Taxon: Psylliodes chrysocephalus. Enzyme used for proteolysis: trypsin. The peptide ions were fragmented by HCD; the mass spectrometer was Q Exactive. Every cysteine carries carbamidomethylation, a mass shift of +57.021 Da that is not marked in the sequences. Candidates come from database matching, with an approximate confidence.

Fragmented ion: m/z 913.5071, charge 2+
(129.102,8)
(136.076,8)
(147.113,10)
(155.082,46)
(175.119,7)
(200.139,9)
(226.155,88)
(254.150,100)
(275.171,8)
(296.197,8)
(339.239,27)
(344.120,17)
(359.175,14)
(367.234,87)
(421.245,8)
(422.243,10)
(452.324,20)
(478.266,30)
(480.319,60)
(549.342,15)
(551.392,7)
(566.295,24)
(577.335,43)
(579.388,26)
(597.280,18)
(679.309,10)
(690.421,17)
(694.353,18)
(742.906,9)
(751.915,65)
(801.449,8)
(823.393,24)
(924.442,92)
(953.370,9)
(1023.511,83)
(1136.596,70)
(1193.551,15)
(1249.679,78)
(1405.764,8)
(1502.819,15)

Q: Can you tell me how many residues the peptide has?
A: A total of 17 residues.

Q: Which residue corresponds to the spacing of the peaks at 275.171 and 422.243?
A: Measured gap 147.072 versus residue mass 147.068: a match to phenylalanine (F).

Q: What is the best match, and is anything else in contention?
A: [Gln->pyro-Glu]-QLVPGVLLVTEQSGFQK
Confidence: high

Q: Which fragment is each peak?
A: 147.113 is y1+ | 275.171 is y2+ | 422.243 is y3+ | 566.295 is y5+ | 694.353 is y6+ | 823.393 is y7+ | 924.442 is y8+ | 1023.511 is y9+ | 1136.596 is y10+ | 1249.679 is y11+ | 1405.764 is y13+ | 1502.819 is y14+ | 751.915 is y14++ | 801.449 is y15++ | 421.245 is b4+ | 478.266 is b5+ | 577.335 is b6+ | 690.421 is b7+ | 129.102 is y1-H2O+ | 742.906 is y14-H2O++ | 296.197 is a3+ | 549.342 is a6+ | 155.082 is internal PG | 254.150 is internal VPG | 367.234 is internal LVPG | 480.319 is internal PGVLL | 579.388 is internal PGVLLV

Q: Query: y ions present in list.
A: y1, y2, y3, y5, y6, y7, y8, y9, y10, y11, y13, y14 and y15.

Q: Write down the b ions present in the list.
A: b4, b5, b6 and b7.